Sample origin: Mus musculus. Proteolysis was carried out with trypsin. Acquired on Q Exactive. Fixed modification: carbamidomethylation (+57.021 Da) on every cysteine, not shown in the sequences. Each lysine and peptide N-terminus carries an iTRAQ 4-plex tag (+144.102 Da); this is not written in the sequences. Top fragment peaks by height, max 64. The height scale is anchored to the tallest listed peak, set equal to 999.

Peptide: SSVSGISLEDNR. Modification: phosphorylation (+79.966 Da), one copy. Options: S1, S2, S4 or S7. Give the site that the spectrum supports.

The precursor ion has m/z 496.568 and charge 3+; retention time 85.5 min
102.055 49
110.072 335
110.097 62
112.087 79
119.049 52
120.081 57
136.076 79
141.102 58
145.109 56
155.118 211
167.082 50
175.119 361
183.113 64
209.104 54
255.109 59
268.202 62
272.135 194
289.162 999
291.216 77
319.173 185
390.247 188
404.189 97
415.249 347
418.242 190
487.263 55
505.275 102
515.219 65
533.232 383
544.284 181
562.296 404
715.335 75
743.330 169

Position of the modification: S7. Written out: SSVSGIS[Phospho]LEDNR. Evidence: b4 at 505.275 and b5 at 562.296. Fits S7. Does not fit S4. Evidence: b2 at 319.173, b3 at 418.242 and b5 at 562.296. Fits S7. Does not fit S2. It is S7, and not S1, that fits b2 at 319.173, b3 at 418.242 and b5 at 562.296.

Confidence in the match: 99%
Assignments:
m/z 175.119: y1
m/z 289.162: y2
m/z 404.189: y3
m/z 533.232: y4
m/z 319.173: b2
m/z 418.242: b3
m/z 505.275: b4
m/z 562.296: b5
m/z 272.135: y2-NH3
m/z 515.219: y4-H2O
m/z 715.335: y6-H3PO4
m/z 487.263: b4-H2O
m/z 544.284: b5-H2O
m/z 390.247: a3
m/z 102.055: imm(E)
m/z 112.087: imm(R-NH3)
m/z 145.109: cleaved tag